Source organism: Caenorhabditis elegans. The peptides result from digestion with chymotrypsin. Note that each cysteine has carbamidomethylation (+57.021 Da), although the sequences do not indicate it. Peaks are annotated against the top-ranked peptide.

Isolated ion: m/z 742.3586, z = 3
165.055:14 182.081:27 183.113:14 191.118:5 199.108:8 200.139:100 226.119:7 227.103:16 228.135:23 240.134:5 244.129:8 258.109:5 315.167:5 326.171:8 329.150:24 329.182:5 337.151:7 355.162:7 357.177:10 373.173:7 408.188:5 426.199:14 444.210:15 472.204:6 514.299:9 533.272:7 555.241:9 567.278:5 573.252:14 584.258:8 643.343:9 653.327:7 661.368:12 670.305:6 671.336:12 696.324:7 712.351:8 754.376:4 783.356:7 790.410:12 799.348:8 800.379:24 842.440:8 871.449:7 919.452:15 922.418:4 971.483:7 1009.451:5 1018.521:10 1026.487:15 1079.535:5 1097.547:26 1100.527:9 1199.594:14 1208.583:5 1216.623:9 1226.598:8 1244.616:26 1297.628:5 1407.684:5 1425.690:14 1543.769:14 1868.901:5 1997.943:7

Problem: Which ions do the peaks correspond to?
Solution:
ion	m/z
y1 +Y	182.081
y2 +F	329.150
y7	842.440
y8 +E	971.483
y9 +E	1100.527
y10 +V	1199.594
y12 +PE	1425.690
y16	1868.901
y17 +E	1997.943
b2 +NI	228.135
b3 +E	357.177
b4 +D	472.204
b6 +KA	671.336
b7 +E	800.379
y12-H2O	1407.684
b6-H2O	653.327
b7-NH3	783.356
b9-NH3	1009.451
a2	200.139
a3	329.182
a4	444.210
a6	643.343
int. EP-CO	199.108
int. EP	227.103
int. DK	244.129
int. DAA	258.109
int. DKA	315.167
int. PEV	326.171
int. EDK-H2O	355.162
int. EDK	373.173
int. PEVEE	584.258
int. PEVEEK	712.351

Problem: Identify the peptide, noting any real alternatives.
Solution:
1) NIEDKAEPEVEEKKDAAFY | 99%

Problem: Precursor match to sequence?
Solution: Calc. m/z 742.3585, error +0.2 ppm.

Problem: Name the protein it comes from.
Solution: Protein LSM14 homolog car-1 (car-1, Q9XW17), residues 211 to 229.

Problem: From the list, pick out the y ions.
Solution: y1, y2, y7, y8, y9, y10, y12, y16 and y17.